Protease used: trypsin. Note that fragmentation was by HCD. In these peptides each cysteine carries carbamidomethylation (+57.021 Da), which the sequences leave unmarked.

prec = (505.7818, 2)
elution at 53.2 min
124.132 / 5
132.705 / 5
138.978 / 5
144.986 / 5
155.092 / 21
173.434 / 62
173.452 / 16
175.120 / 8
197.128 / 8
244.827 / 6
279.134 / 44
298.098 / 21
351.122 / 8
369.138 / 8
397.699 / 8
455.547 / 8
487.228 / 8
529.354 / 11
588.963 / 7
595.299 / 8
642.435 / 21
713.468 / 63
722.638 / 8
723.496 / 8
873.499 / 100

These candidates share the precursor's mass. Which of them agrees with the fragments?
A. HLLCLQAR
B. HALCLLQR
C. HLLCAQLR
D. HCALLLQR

D, sequence HCALLLQR. The number of matched b and y ions is 2 for A, 4 for B, 3 for C and 8 for D.

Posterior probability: 0.99
Fragment ions: 175.120 is y1, 298.098 is b2, 351.122 is b3-18, 369.138 is b3, 529.354 is y4, 595.299 is b5, 642.435 is y5, 713.468 is y6, 873.499 is y7